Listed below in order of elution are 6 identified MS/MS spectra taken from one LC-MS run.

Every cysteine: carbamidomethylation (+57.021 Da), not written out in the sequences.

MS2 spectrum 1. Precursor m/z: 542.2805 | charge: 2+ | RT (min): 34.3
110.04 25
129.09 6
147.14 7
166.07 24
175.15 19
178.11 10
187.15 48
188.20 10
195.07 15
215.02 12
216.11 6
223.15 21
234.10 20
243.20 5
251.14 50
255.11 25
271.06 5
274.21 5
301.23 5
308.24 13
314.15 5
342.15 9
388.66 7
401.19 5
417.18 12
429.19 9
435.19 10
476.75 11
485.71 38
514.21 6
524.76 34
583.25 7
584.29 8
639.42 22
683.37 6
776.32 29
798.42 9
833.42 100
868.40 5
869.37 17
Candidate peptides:
- LHGHSFMVR (0.99)
Calculated monoisotopic mass: 1082.5444 Da
Assignments: 175.15 [y1], 274.21 [y2], 639.42 [y5], 776.32 [y6], 388.66 [y6^2+], 833.42 [y7], 485.71 [y8^2+], 251.14 [b2], 308.24 [b3], 476.75 [y8-H2O^2+], 234.10 [b2-NH3], 514.21 [b5-H2O], 223.15 [a2], 417.18 [y7^2+ or a4], 110.04 [H immonium]

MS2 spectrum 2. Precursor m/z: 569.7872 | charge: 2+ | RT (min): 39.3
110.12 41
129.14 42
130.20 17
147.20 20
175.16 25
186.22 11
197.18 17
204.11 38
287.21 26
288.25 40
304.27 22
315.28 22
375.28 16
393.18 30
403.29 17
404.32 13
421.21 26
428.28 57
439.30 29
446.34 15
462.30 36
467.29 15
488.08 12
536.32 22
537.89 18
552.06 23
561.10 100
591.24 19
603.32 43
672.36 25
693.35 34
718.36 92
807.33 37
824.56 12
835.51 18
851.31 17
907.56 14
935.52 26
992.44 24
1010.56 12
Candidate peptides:
- FRYPENQGK (0.99)
Calculated monoisotopic mass: 1137.5567 Da
Assignments: 147.20 [y1], 204.11 [y2], 446.34 [y4], 288.25 [y5^2+], 672.36 [y6], 835.51 [y7], 304.27 [b2], 467.29 [b3], 693.35 [b5], 807.33 [b6], 935.52 [b7], 992.44 [b8], 129.14 [y1-H2O], 186.22 [y2-H2O], 315.28 [y3-NH3], 287.21 [b2-NH3], 439.30 [a3], 536.32 [a4], 561.10 [precursor-H2O^2+]

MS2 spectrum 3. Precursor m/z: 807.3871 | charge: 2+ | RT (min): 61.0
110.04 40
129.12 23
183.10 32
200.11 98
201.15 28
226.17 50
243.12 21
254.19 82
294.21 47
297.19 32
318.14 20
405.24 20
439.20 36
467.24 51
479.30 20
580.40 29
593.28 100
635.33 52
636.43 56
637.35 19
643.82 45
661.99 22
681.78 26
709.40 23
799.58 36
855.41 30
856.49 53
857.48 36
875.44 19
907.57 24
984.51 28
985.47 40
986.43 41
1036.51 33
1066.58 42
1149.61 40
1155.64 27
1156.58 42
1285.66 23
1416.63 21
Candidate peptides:
- AQMEGLEGYPVYTR (0.90)
Calculated monoisotopic mass: 1612.7555 Da
Assignments: 439.20 [y3], 635.33 [y5], 855.41 [y7], 984.51 [y8], 200.11 [b2], 183.10 [b2-NH3]

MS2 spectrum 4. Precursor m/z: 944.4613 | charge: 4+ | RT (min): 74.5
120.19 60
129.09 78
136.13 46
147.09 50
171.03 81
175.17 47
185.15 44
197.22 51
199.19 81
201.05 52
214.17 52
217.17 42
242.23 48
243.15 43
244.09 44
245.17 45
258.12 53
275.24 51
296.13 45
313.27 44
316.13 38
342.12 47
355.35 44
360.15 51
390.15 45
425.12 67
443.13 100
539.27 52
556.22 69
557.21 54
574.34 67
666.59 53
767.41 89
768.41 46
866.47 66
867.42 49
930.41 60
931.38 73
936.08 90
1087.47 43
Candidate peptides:
- VVFPSTSEVYGM[Oxidation]CTDASFDEDKSNLIVGPVNKPR (0.90)
Calculated monoisotopic mass: 3773.7917 Da
Assignments: 175.17 [y1], 767.41 [y7], 866.47 [y8], 199.19 [b2], 443.13 [b4], 171.03 [a2], 120.19 [F immonium], 136.13 [Y immonium], 768.41 [y7 M+1]

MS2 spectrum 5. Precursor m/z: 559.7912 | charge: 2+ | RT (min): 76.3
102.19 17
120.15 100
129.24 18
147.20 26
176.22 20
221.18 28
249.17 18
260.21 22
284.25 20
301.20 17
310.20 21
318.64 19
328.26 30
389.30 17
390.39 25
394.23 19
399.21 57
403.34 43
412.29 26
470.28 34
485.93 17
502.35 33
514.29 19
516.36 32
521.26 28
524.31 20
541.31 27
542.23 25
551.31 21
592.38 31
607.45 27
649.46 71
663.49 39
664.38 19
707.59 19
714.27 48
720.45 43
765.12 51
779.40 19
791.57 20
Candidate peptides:
- [Gln->pyro-Glu]-QSEAAFLEIK (0.99)
Calculated monoisotopic mass: 1117.5655 Da
Assignments: 147.20 [y1], 260.21 [y2], 389.30 [y3], 502.35 [y4], 649.46 [y5], 720.45 [y6], 791.57 [y7], 328.26 [b3], 399.21 [b4], 470.28 [b5], 129.24 [y1-H2O], 310.20 [b3-H2O], 120.15 [F immonium]

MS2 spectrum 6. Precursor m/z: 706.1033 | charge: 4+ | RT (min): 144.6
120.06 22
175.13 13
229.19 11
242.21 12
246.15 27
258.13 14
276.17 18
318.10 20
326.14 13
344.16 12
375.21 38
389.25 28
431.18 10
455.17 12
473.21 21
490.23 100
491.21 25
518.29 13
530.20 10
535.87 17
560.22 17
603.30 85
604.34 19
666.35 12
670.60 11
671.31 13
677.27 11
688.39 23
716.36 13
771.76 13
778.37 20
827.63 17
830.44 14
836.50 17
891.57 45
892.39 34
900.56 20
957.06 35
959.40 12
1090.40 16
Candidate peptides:
- GGAGTFGFTILQETTHLMENLLDEAR (0.99)
Calculated monoisotopic mass: 2820.3752 Da
Assignments: 175.13 [y1], 246.15 [y2], 375.21 [y3], 490.23 [y4], 603.30 [y5], 716.36 [y6], 830.44 [y7], 959.40 [y8], 1090.40 [y9], 836.50 [y14^2+], 900.56 [y15^2+], 957.06 [y16^2+], 344.16 [b5], 229.19 [y2-NH3], 827.63 [y14-H2O^2+], 326.14 [b5-H2O], 530.20 [b7-H2O], 677.27 [b8-H2O], 778.37 [b9-H2O], 473.21 [b6-H2O or y4-NH3], 771.76 [y13^2+ or y20-H2O^3+], 891.57 [y15-H2O^2+ or b10-H2O], 120.06 [F immonium], 604.34 [y5 M+1]

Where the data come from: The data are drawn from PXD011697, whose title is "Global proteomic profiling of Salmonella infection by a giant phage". Sample organism: Salmonella phage SPN3US. The sample: material: cells; medium: M9CA medium with glucose. Digestion enzyme: trypsin. Instrument used: Orbitrap Fusion Lumos. Fragment tolerance: 0.5 m/z.